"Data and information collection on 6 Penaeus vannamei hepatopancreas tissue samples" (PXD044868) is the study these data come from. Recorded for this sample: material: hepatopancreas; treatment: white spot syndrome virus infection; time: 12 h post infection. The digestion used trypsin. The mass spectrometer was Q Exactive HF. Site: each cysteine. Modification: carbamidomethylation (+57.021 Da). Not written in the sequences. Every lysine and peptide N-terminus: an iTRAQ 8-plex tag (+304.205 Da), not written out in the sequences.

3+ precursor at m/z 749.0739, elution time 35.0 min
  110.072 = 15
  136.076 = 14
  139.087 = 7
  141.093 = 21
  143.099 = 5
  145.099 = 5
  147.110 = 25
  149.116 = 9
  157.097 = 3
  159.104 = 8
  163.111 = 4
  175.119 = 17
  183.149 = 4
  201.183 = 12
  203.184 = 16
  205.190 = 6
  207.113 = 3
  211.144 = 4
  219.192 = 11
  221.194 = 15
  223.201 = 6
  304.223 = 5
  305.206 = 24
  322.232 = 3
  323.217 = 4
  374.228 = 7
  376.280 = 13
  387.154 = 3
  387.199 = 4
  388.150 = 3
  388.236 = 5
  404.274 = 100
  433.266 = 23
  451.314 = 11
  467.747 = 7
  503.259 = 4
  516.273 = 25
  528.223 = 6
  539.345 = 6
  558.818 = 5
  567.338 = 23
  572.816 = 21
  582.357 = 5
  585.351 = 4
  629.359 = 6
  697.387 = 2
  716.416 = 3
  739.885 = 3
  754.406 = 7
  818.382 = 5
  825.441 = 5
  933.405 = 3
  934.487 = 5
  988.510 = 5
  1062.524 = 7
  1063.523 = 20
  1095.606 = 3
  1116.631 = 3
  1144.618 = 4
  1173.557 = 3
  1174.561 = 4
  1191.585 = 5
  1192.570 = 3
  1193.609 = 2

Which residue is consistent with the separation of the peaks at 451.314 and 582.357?
That is a gap of 131.043, so it matches methionine (M) (residue mass 131.040).

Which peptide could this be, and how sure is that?
RAGSEEPIIYAGDMK (99%)

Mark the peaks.
- b7^2, 516.273
- b8^2, 572.816
- immonium Y, 136.076
- y1, 451.314
- b6^2, 467.747
- y4, 754.406
- b9^2, 629.359
- y5, 825.441
- y6, 988.510
- b6, 934.487
- y2, 582.357
- b8, 1144.618
- a8, 1116.631
- y3, 697.387

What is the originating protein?
Thioredoxin domain-containing protein (C7M84_020692, A0A423U8Z5), residues 162 to 176.

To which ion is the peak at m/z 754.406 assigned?
It is y4 at m/z 754.406: the last 4 residues (GDMK), charge 1+.